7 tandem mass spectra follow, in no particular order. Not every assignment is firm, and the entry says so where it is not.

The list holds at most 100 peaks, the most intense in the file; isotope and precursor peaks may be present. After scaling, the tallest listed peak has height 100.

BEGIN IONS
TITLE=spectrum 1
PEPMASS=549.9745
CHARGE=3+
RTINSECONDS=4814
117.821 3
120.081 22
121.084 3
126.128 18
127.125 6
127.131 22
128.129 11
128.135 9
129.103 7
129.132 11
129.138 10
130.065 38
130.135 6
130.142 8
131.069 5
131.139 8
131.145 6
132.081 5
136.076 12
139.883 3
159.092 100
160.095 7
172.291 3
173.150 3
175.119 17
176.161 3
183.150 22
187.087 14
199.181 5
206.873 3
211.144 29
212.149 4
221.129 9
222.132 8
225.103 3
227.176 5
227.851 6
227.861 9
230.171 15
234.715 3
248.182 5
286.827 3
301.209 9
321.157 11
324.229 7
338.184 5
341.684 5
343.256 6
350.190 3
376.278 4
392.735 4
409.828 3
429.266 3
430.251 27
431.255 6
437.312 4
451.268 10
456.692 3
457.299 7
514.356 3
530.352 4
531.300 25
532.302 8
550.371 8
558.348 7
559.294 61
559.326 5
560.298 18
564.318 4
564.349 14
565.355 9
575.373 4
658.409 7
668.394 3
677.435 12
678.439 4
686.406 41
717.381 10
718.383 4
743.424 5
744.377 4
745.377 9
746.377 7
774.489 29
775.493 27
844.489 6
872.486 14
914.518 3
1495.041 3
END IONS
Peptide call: [+229.1629]-AEEWQPLILYR with an M+1 precursor 99%
Precursor neutral mass: 1646.902 Da (M+1 peak)
Peak labels:
reporter 126.128
reporter 127.125
reporter 127.131
reporter 128.129
reporter 128.135
reporter 129.132
reporter 129.138
reporter 130.135
reporter 130.142
reporter 131.139
reporter 131.145
imm. Y 136.076
imm. W 159.092
imm. W iso1 160.095
y1 175.119
int(PL-CO) 183.150
int(LI-CO) 199.181
int(PL) 211.144
int(PL) iso1 212.149
int(LI) 227.176
intact tag 230.171
b1 301.209
y2-NH3 321.157
int(PLI) 324.229
y2 338.184
b2 430.251
b2 iso1 431.255
int(PLIL) 437.312
y3 451.268
a3 531.300
a3 iso1 532.302
b3 559.294
b3 iso1 560.298
y4 564.349
y4 iso1 565.355
y5 677.435
y5 iso1 678.439
a4 717.381
a4 iso1 718.383
b4 745.377
b4 iso1 746.377
y6 774.489
y6 iso1 775.493

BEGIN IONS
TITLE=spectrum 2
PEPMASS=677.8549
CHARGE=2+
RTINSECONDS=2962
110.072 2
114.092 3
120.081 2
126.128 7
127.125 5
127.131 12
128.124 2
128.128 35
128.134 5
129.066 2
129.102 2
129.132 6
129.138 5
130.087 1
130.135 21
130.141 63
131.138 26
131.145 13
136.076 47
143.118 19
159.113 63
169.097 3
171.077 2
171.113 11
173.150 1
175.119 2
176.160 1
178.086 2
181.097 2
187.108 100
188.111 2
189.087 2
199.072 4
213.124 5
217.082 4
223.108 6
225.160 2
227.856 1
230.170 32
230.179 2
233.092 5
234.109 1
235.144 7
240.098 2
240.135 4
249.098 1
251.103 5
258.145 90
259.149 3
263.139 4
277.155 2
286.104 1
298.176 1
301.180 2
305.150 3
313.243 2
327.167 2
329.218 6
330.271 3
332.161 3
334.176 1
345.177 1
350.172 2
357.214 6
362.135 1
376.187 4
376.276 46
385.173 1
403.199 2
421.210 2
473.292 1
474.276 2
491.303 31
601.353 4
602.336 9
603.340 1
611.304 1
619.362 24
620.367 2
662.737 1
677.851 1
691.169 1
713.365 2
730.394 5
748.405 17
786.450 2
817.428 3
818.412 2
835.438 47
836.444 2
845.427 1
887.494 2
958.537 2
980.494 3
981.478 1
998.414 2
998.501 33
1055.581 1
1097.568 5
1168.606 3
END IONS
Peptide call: SVAVYSEQDK[+229.1629] 99%
Precursor neutral mass: 1353.695 Da
Peak labels:
reporter 126.128
reporter 127.125
reporter 127.131
reporter 128.124
reporter 128.128
reporter 128.134
reporter 129.132
reporter 129.138
reporter 130.135
reporter 130.141
reporter 131.138
reporter 131.145
imm. Y 136.076
int(VA-CO) 143.118
a2 159.113
b2-H2O 169.097
int(VA) 171.113
b2 187.108
b2 iso1 188.111
int(SE-CO) 189.087
int(SE-H2O) 199.072
int(SE) 217.082
int(YS-CO) 223.108
intact tag 230.170
int(YS-H2O) 233.092
int(VY-CO) 235.144
b3-H2O 240.135
int(YS) 251.103
b3 258.145
b3 iso1 259.149
int(VY) 263.139
a4 329.218
int(VYS-H2O) 332.161
int(AVY) 334.176
int(VYS) 350.172
b4 357.214
y1 376.276
int(AVYS) 421.210
y2-H2O 473.292
y2-NH3 474.276
y2 491.303
y3-H2O 601.353
y3-NH3 602.336
y3-NH3 iso1 603.340
y3 619.362
y3 iso1 620.367
y4-H2O 730.394
y4 748.405
y5-H2O 817.428
y5-NH3 818.412
y5 835.438
y5 iso1 836.444
y6-H2O 980.494
y6-NH3 981.478
y6 998.501
y7 1097.568
y8 1168.606

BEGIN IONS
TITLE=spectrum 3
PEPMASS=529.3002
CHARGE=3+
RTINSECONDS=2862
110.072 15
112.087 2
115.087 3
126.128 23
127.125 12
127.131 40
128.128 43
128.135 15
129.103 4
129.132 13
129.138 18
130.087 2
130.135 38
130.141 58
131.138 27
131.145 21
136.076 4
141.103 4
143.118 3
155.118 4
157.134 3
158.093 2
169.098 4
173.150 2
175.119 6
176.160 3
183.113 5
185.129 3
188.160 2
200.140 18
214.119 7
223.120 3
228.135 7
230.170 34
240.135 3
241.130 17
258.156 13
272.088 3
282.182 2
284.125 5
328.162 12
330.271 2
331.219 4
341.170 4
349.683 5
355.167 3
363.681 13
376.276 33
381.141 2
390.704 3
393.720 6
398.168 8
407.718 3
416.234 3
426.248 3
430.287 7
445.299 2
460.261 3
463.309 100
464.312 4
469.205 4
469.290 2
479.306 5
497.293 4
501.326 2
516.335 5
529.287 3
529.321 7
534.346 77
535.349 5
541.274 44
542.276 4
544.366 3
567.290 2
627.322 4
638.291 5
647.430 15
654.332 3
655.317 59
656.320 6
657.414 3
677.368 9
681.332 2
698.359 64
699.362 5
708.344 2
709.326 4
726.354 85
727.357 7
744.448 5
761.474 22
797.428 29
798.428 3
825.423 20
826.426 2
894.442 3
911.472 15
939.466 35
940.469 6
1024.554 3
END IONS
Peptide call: TRPADNAVNLASK[+229.1629] 99%
Precursor neutral mass: 1584.879 Da
Peak labels:
imm. R-NH3 112.087
reporter 126.128
reporter 127.125
reporter 127.131
reporter 128.128
reporter 128.135
reporter 129.132
reporter 129.138
reporter 130.135
reporter 130.141
reporter 131.138
reporter 131.145
int(PA-CO) 141.103
int(LA-CO) 157.134
int(PA) 169.098
int(LA) 185.129
int(NL-CO) 200.140
int(VN) 214.119
int(NL) 228.135
intact tag 230.170
b2-NH3 241.130
b2 258.156
int(PAD) 284.125
b6++ 328.162
b7-NH3++ 355.167
b7++ 363.681
y1 376.276
int(PADN) 398.168
b4 426.248
y2-H2O 445.299
y2 463.309
y2 iso1 464.312
int(PADNA) 469.205
y3-H2O 516.335
y3 534.346
y3 iso1 535.349
b5 541.274
b5 iso1 542.276
a6 627.322
b6-NH3 638.291
y4 647.430
b6 655.317
b6 iso1 656.320
a7 698.359
a7 iso1 699.362
b7-H2O 708.344
b7-NH3 709.326
b7 726.354
b7 iso1 727.357
y5-NH3 744.448
y5 761.474
a8 797.428
a8 iso1 798.428
b8 825.423
b8 iso1 826.426
a9 911.472
b9 939.466
b9 iso1 940.469

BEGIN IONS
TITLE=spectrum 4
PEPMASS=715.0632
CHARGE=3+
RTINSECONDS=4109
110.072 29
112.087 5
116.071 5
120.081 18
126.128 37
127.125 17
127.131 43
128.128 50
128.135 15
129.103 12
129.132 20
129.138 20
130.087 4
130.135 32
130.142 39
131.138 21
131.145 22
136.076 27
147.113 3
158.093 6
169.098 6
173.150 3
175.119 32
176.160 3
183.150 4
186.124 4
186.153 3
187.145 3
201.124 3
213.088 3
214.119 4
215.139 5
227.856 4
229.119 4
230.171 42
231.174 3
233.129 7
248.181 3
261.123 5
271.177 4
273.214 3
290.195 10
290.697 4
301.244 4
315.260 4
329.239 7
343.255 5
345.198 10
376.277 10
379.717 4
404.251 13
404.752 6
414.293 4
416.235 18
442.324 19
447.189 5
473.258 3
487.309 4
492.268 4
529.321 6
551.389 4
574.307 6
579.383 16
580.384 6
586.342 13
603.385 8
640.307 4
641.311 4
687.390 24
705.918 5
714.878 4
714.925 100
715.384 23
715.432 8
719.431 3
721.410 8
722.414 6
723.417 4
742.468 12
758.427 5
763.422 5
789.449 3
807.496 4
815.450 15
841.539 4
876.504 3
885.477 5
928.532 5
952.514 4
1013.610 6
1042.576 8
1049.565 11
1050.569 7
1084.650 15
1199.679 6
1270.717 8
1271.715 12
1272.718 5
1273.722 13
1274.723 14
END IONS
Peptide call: [+229.1629]-VLHIDQSAPYADITITR with an M+1 precursor 98%
Precursor neutral mass: 2142.168 Da (M+1 peak)
Peak labels:
imm. H 110.072
imm. R-NH3 112.087
reporter 126.128
reporter 127.125
reporter 127.131
reporter 128.128
reporter 128.135
reporter 129.132
reporter 129.138
reporter 130.135
reporter 130.142
reporter 131.138
reporter 131.145
imm. Y 136.076
y1-NH3 158.093
y1 175.119
y3-H2O++ 186.124
intact tag 230.171
intact tag iso1 231.174
b3++ 290.195
b3++ iso1 290.697
a1 301.244
b1 329.239
b5++ 404.251
b5++ iso1 404.752
b2 442.324
int(PYAD) 447.189
a3 551.389
b3 579.383
b3 iso1 580.384
y5 603.385
y7 789.449
b5 807.496
y8 952.514
y9 1049.565
y9 iso1 1050.569

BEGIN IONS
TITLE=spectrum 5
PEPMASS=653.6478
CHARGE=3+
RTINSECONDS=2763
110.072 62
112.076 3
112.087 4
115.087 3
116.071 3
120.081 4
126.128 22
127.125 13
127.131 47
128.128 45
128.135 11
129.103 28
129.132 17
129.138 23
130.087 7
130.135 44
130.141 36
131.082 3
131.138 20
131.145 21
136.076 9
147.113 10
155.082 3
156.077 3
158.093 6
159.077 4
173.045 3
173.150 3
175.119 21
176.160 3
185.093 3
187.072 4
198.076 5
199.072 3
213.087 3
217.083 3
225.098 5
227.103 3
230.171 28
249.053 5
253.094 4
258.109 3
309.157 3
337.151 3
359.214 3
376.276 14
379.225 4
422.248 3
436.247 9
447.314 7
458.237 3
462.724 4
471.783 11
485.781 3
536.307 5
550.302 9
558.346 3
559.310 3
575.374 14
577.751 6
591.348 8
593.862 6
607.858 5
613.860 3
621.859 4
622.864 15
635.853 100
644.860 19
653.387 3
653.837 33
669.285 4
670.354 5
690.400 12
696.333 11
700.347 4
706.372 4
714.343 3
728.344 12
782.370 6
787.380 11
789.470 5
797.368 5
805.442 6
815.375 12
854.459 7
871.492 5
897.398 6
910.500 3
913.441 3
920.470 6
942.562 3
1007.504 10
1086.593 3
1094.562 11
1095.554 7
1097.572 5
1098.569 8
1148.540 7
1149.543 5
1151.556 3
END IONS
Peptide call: [+229.1629]-ETD[-18.0106]GNSHSDVDTLTTR 70%; alternatively [+229.1629]-ET[-18.0106]DGNSHSDVDTLTTR 15%
Precursor neutral mass: 1957.922 Da
Peak labels, assuming the first:
imm. H 110.072
imm. R-NH3 112.087
reporter 126.128
reporter 127.125
reporter 127.131
reporter 128.128
reporter 128.135
reporter 129.132
reporter 129.138
reporter 130.135
reporter 130.141
reporter 131.138
reporter 131.145
y1-NH3 158.093
y1 175.119
intact tag 230.171
b1 359.214
b9++ 577.751
y5 591.348
a5 700.347
y6 706.372
b5 728.344
a6 787.380
b6-H2O 797.368
y7 805.442
b6 815.375
y8 920.470
y9 1007.504

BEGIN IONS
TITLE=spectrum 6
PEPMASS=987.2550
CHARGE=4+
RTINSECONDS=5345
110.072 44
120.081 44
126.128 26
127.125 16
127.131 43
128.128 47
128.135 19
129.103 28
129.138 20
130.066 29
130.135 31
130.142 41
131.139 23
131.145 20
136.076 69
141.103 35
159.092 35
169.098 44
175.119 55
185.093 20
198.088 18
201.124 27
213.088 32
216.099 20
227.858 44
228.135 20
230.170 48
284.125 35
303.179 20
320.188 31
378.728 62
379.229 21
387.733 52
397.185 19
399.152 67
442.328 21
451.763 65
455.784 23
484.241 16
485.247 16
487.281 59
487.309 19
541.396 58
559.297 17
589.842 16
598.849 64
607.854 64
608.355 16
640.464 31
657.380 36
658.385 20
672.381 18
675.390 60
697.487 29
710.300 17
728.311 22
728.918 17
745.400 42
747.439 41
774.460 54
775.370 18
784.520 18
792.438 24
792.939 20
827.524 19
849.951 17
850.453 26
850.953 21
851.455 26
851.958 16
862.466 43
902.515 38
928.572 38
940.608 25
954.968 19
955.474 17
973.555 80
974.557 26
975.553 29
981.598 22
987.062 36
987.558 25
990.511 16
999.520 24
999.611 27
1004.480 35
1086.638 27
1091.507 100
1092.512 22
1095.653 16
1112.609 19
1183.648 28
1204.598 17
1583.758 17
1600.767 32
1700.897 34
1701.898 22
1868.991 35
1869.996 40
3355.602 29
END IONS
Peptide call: [+229.1629]-LGNSLLLHFTEEDQSTVITLDEVEQQSEQQQR with an M+2 precursor 80%
Precursor neutral mass: 3944.991 Da (M+2 peak)
Peak labels:
imm. H 110.072
imm. F 120.081
reporter 126.128
reporter 127.125
reporter 127.131
reporter 128.128
reporter 128.135
reporter 129.138
reporter 130.135
reporter 130.142
reporter 131.139
reporter 131.145
y1 175.119
intact tag 230.170
y2 303.179
y4 559.297
y6 775.370
b12++ 792.438
b12++ iso1 792.939
b6 827.524
b13++ 849.951
b13++ iso1 850.453
b13++ iso2 850.953
b13++ iso3 851.455
b7 940.608

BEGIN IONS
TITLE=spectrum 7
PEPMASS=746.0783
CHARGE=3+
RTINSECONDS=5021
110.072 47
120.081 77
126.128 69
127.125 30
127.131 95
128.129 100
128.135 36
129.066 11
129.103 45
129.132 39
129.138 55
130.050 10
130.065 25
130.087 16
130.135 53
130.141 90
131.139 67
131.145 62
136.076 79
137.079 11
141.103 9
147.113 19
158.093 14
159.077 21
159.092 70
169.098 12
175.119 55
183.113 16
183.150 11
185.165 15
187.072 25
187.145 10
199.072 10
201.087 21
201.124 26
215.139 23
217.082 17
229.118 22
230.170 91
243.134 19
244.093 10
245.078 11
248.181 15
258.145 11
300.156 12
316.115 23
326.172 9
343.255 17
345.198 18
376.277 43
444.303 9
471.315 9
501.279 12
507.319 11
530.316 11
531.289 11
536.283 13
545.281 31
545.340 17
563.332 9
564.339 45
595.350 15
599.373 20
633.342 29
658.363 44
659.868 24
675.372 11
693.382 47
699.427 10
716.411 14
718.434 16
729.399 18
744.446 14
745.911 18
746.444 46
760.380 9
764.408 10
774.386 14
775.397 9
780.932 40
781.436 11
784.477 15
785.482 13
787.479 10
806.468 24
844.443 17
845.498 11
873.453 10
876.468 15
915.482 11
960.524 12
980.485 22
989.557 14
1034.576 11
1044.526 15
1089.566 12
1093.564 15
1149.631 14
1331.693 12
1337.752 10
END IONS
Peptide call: DGK[+229.1629]TLTDELEVIEGMK[+229.1629] 99%
Precursor neutral mass: 2235.213 Da
Peak labels:
reporter 126.128
reporter 127.125
reporter 127.131
reporter 128.129
reporter 128.135
reporter 129.132
reporter 129.138
reporter 130.135
reporter 130.141
reporter 131.139
reporter 131.145
intact tag 230.170
y1 376.277
y2 507.319
b3 530.316
b8-H2O++ 536.283
b8++ 545.281
y3 564.339
y4-H2O 675.372
y4 693.382
b5 744.446
y5 806.468
b6 845.498
b7 960.524
y7 1034.576
b8 1089.566
b10 1331.693

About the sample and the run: Sampled organism(s): Drosophila melanogaster. Experimental condition: extract: iPOND streptavidin pull-down of EdU-labelled nascent chromatin; multiplexed conditions: EdU pulse and thymidine chase replicates. The digest was prepared with trypsin. Fragmentation by HCD.